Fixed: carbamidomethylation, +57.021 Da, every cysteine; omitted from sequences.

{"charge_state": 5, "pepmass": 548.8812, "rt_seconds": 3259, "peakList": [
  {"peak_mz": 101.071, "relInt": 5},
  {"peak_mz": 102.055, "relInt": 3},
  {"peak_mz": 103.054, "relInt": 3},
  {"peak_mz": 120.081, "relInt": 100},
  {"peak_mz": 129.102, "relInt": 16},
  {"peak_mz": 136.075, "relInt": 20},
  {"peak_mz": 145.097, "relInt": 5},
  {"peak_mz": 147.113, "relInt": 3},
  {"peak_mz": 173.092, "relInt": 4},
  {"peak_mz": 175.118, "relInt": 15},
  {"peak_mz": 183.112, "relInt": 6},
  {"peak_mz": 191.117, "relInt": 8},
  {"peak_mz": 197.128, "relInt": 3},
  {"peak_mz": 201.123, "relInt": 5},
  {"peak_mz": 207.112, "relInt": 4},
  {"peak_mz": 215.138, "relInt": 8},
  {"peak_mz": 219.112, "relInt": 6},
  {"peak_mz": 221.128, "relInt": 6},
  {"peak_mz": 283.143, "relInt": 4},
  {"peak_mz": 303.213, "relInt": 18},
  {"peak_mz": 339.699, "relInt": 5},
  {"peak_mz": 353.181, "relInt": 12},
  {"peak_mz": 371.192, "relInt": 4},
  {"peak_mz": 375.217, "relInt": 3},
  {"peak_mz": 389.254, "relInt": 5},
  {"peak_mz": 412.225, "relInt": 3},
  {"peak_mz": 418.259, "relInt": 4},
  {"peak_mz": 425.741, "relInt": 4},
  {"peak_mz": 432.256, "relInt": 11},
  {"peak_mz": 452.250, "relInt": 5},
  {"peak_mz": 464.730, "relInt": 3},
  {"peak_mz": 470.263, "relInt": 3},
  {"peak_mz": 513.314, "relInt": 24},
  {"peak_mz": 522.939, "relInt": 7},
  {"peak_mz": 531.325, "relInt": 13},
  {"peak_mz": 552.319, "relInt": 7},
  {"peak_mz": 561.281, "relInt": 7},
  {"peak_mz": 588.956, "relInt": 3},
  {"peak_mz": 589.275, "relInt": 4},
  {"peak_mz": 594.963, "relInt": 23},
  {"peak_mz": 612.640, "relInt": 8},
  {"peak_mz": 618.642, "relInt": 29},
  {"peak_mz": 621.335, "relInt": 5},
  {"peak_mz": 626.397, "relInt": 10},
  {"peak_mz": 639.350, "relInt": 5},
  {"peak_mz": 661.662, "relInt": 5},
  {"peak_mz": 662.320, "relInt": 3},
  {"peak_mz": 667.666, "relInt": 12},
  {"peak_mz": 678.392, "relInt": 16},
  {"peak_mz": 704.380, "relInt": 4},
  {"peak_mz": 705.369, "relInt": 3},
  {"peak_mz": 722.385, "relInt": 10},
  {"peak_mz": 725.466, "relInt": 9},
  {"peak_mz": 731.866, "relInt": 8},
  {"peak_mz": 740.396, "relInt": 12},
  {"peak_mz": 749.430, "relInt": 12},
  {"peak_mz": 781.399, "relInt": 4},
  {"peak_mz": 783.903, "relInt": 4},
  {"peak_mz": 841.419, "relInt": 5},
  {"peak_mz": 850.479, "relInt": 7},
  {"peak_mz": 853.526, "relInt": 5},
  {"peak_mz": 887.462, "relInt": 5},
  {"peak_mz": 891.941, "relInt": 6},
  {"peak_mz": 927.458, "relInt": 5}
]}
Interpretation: KLFYSTFATDDRKEGMTAFVEKR (very high, 99%)
Mods: none | Precursor mass error: +0.2 ppm | Protein: Enoyl-CoA hydratase, mitochondrial (ECHS1, P30084) | Protein positions: 261-283 | Residues whose order the peaks leave open: K1-F3, D11-M16
Explained peaks:
102.055: imm E
120.081: imm F
136.075: imm Y
145.097: AT-CO internal
173.092: AT internal
175.118: y1
191.117: FA-CO internal
219.112: FA internal
303.213: y2
339.699: y5++
375.217: y6++
389.254: b3
425.741: y7++
432.256: y3
513.314: y4-H2O
522.939: y13+++
531.325: y4
552.319: b4
561.281: y14+++
594.963: y15+++
618.642: y16+++
621.335: b5-H2O
639.350: b5
667.666: y17+++
678.392: y5
722.385: b6-H2O
740.396: b6
749.430: y6
783.903: y13++
841.419: y14++
850.479: y7
887.462: b7
891.941: y15++
927.458: y16++

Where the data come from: Sample from Homo sapiens. The sample: material: ejaculated spermatozoa. enzyme=trypsin. Ion dissociation was performed by HCD.